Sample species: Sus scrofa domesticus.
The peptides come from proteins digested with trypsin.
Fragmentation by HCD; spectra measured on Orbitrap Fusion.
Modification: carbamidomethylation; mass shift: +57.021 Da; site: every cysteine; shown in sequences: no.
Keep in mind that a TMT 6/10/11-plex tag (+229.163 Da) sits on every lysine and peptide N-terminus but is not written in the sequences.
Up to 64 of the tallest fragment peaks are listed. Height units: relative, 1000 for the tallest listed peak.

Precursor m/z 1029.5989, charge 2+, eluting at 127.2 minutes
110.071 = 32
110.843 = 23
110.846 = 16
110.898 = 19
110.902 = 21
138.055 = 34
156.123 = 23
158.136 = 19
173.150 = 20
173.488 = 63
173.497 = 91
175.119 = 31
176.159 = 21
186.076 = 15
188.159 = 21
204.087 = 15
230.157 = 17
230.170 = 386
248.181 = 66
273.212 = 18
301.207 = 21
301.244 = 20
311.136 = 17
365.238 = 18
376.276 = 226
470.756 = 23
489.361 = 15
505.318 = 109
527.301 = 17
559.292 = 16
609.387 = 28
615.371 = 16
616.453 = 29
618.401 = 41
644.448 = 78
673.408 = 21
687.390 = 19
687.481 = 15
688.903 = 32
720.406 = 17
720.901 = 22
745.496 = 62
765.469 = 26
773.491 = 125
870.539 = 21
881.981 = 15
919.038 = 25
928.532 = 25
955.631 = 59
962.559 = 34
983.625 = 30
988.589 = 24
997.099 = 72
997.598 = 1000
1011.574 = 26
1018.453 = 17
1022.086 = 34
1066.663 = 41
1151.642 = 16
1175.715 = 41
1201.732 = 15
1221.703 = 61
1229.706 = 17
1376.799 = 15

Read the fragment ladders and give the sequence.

The neutral mass is 2057.183 Da for the 2+ precursor at m/z 1029.5989.

Stepping through the y ions from the C-terminus, beginning from water plus a proton (19.018):
y1 376.276: +357.258 = K(+229.16)
y2 505.318: +129.042 = E
y3 618.401: +113.083 = L/I
y4 765.469: +147.068 = F
y5 928.532: +163.063 = Y
Taking the last y ion from MH+ leaves 1129.66 = an unresolved gap

In the b series, reading runs from the N-terminus and begins at a proton (1.007):
b2 644.448: +643.441 = maybe G + K(+229.16), after taking off the terminal +229.16; order not shown
b3 773.491: +129.043 = E
b4 870.539: +97.048 = P
b5 983.625: +113.086 = L/I

Across the two ladders, b 983.625 to the complement of y 928.532: 147.04 = M(+15.99)

Reading, N- to C-terminus: {643.441}EPLM[+15.9949]YFLEK (unresolved stretches are given as masses). Mass does not tell L from I, so L stands for either.

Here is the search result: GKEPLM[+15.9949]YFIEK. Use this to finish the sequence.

- [+229.1629]-GK[+229.1629]: calculated 643.442, observed 643.441
The whole peptide comes to 2057.184 Da, against 2057.183 measured.

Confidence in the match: very strong, 99%
Peak labels: 230.170 -> whole tag, 376.276 -> y1+, 505.318 -> y2+, 616.453 -> a2+, 618.401 -> y3+, 644.448 -> b2+, 720.901 -> b8++, 745.496 -> a3+, 765.469 -> y4+, 773.491 -> b3+, 870.539 -> b4+, 928.532 -> y5+, 955.631 -> a5+, 983.625 -> b5+, 997.598 -> precursor-CH4SO++, 1011.574 -> y6-CH4SO+, 1066.663 -> b6-CH4SO+, 1221.703 -> y8-CH4SO+, 1376.799 -> b8-CH4SO+